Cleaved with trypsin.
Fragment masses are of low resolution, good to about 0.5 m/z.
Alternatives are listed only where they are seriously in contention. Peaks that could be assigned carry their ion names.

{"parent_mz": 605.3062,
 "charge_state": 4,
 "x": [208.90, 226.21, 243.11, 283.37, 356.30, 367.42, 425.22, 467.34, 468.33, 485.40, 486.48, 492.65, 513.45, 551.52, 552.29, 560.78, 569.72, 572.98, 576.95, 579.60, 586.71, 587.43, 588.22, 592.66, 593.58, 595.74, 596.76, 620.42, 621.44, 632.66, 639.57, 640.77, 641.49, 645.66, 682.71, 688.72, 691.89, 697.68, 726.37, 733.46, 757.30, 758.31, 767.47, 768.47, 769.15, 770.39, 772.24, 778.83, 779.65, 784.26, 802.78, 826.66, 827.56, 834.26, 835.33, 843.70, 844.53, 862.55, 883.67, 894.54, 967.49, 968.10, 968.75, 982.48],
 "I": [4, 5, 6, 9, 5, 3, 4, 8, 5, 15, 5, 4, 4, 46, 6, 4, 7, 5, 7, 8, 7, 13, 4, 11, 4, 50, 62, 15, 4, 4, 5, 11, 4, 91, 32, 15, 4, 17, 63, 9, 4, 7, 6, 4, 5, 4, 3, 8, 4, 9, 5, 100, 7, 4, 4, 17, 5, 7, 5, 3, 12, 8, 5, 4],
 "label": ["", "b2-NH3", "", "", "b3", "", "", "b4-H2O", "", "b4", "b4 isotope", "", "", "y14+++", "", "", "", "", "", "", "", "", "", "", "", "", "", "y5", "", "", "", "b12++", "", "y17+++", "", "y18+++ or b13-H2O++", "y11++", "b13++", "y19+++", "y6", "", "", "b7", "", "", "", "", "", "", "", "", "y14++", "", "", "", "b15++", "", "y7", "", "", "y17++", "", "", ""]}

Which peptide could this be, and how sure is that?
NKIEPGKPGDEDLYELSEKEK
Chance of being right: 99%

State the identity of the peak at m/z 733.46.
Ion: y6. m/z: 733.46. Corresponds to the last 6 residues (LSEKEK), charge 1+.